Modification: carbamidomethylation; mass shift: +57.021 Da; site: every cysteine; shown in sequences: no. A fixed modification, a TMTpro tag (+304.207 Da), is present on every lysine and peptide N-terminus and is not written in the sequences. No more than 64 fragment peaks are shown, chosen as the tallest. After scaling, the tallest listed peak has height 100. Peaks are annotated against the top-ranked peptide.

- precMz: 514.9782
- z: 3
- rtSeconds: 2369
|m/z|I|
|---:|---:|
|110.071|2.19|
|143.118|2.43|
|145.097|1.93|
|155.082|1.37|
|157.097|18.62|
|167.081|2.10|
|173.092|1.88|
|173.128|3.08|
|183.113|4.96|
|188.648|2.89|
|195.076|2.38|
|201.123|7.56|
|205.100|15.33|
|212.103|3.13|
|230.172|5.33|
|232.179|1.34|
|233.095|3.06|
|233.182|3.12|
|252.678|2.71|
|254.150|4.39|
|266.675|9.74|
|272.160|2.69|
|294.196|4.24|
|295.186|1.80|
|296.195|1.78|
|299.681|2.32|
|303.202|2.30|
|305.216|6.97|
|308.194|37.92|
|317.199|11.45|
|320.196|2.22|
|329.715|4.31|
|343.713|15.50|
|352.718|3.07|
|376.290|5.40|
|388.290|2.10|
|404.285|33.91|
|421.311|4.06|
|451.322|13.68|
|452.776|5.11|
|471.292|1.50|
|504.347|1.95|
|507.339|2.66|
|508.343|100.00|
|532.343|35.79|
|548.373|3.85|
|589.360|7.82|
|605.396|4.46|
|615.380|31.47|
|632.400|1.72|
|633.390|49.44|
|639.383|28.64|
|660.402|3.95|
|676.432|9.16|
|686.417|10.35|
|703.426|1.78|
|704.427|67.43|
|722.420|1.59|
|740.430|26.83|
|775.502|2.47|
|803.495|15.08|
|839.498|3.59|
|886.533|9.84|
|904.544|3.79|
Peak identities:
y1 +K	451.32
y2 +G	508.34
y3 +M	639.38
y3++	320.20
y4 +T	740.43
y5 +V	839.50
b1 +V	404.29
b2 +Q	532.34
b3 +T	633.39
b4 +A	704.43
b5 +V	803.50
b6 +T	904.54
y4-H2O	722.42
b3-H2O	615.38
b4-H2O	686.42
b6-H2O	886.53
a1	376.29
a2	504.35
a3	605.40
a4	676.43
a5	775.50
int. TA-CO	145.10
int. TA-H2O	155.08
int. TA	173.09
int. VT-CO	173.13
int. VT-H2O	183.11
int. VT	201.12
int. TM-CO	205.10
int. TM	233.10
int. TAV-H2O	254.15
int. TAV	272.16
intact tag	305.22
Candidates:
1) VQTAVTMGK (confidence 0.99)
Molecular formula: C55[13C]14H121N13[15N]4O19S | Calculated monoisotopic mass: 1541.9096 Da | Share of listed intensity explained: 74% | Bond coverage: 8 of 8 | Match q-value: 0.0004

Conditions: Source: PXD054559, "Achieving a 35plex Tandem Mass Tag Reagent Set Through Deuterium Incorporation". Species: Homo sapiens. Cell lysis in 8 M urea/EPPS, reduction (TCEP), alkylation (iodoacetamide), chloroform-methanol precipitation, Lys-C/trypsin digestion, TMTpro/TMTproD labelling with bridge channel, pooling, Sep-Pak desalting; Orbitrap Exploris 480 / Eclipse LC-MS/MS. Sample conditions: material: cells. The protein sample was treated with trypsin for digestion. MS2 fragmentation method: HCD.